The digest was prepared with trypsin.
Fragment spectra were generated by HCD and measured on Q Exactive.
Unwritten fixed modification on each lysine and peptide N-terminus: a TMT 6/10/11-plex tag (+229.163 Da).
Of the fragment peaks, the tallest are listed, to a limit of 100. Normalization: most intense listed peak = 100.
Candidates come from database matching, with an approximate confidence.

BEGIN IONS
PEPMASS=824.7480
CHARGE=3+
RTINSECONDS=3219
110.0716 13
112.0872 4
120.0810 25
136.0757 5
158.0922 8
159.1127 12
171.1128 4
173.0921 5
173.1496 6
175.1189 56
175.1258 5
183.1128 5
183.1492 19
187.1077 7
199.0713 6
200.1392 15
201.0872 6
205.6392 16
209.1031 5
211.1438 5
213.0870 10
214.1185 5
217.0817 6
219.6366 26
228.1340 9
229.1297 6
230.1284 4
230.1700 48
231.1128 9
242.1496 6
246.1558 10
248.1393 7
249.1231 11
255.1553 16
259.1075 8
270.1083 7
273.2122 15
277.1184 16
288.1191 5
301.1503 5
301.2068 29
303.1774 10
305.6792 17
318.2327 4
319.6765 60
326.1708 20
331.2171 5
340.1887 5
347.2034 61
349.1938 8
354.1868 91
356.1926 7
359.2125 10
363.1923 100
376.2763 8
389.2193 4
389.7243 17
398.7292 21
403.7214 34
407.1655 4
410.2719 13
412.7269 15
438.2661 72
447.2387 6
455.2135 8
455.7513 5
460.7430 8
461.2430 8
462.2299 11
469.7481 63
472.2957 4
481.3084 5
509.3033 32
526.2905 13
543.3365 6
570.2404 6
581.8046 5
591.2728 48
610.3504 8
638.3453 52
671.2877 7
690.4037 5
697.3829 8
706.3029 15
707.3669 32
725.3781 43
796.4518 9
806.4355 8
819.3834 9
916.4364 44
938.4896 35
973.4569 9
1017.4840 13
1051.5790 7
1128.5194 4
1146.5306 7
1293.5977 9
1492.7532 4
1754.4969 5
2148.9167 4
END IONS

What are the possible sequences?
AHAESVNLQFETPLDEDTAR [0.99]

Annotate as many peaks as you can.
* 175.1189 = y1
* 246.1558 = y2
* 347.2034 = y3
* 462.2299 = y4
* 591.2728 = y5
* 706.3029 = y6
* 819.3834 = y7
* 916.4364 = y8
* 1017.4840 = y9
* 1146.5306 = y10
* 1293.5977 = y11
* 301.2068 = b1
* 438.2661 = b2
* 219.6366 = b2++
* 509.3033 = b3
* 255.1553 = b3++
* 638.3453 = b4
* 319.6765 = b4++
* 725.3781 = b5
* 363.1923 = b5++
* 412.7269 = b6++
* 938.4896 = b7
* 469.7481 = b7++
* 1051.5790 = b8
* 526.2905 = b8++
* 158.0922 = y1-NH3
* 229.1297 = y2-NH3
* 1128.5194 = y10-H2O
* 973.4569 = y17-H2O++
* 707.3669 = b5-H2O
* 354.1868 = b5-H2O++
* 806.4355 = b6-H2O
* 403.7214 = b6-H2O++
* 460.7430 = b7-H2O++
* 581.8046 = b9-NH3++
* 273.2122 = a1
* 410.2719 = a2
* 481.3084 = a3
* 610.3504 = a4
* 697.3829 = a5
* 159.1127 = int. SV-CO
* 173.0921 = int. TA
* 183.1492 = int. PL-CO
* 187.1077 = int. SV
* 199.0713 = int. ES-H2O
* 200.1392 = int. NL-CO
* 201.0872 = int. AE
* 209.1031 = int. HA
* 211.1438 = int. PL
* 214.1185 = int. VN
* 217.0817 = int. ES
* 228.1340 = int. NL
* 242.1496 = int. LQ
* 249.1231 = int. FE-CO
* 259.1075 = int. FE-H2O
* 270.1083 = int. AES-H2O
* 277.1184 = int. FE
* 288.1191 = int. AES
* 301.1503 = int. SVN
* 326.1708 = int. PLD
* 356.1926 = int. NLQ
* 389.2193 = int. LQF
* 455.2135 = int. PLDE
* 570.2404 = int. PLDED
* 671.2877 = int. PLDEDT
* 110.0716 = imm. H
* 112.0872 = imm. R-NH3
* 120.0810 = imm. F
* 230.1700 = tag ion
* 461.2430 = b7-H2O++ isotope